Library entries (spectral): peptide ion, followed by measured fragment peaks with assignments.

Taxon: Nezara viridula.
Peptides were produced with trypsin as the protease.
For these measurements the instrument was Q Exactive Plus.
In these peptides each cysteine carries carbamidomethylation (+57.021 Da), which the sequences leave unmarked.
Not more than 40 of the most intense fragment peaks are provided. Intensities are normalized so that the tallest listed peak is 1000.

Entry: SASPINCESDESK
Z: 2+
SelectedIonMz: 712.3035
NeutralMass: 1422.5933
peak	Peak m/z	Rel. Int.	annotation
1	129.103	85	y1-H2O
2	131.082	221	a2
3	147.113	81	y1
4	157.097	62	int(SP-CO)
5	159.077	315	b2
6	183.149	329	int(PI-CO)
7	185.092	119	int(SP)
8	201.088	55
9	211.144	162	int(PI)
10	213.088	82
11	234.145	189	y2
12	246.109	142	b3
13	280.166	86	int(SPI-H2O)
14	298.176	61	int(SPI)
15	325.153	30	b4-H2O
16	325.188	83	int(PIN)
17	328.113	52
18	343.162	32	b4
19	363.188	34	y3
20	443.144	30
21	461.153	266	int(ESDE)
22	541.227	34	y9^2+
23	565.246	117	y5
24	581.248	59
25	589.754	1000	y10^2+
26	615.758	31
27	624.265	185	y11-H2O^2+
28	633.270	437	y11^2+
29	694.289	119	y6
30	719.370	32
31	816.310	29
32	837.304	32
33	854.325	259	y7
34	951.340	60	y8-NH3
35	962.502	199
36	963.490	98
37	968.363	724	y8
38	1081.444	175	y9
39	1178.502	442	y10
40	1265.521	91	y11
END
Match confidence: confident, 99%

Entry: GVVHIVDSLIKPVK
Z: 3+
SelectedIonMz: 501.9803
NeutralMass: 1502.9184
peak	Peak m/z	Rel. Int.	annotation
1	110.072	407	imm. H
2	120.081	424
3	129.102	1000	a2
4	130.086	370	y1-NH3
5	133.043	235
6	136.076	199
7	147.113	412	y1
8	157.097	202	b2
9	169.133	155
10	171.149	252
11	173.128	146
12	175.119	180
13	223.155	169	int(HI-CO)
14	237.134	199	int(VH)
15	251.150	168	int(HI)
16	325.223	153	y3-H2O
17	343.158	128
18	343.234	602	y3
19	350.219	155	int(VHI)
20	388.229	189
21	392.769	146	y7^2+
22	393.219	206
23	416.926	268	y11^3+
24	434.234	149
25	449.954	130	y12^3+
26	471.329	275	y4
27	493.804	167
28	506.308	226	b5
29	556.363	128	y10^2+
30	584.414	339	y5
31	616.281	163
32	624.887	306	y11^2+
33	663.288	944
34	670.424	248
35	712.329	124
36	720.403	181	b7
37	776.375	244
38	806.439	317
39	899.559	146	y8
40	998.622	167	y9
END
Match confidence: confident, 99%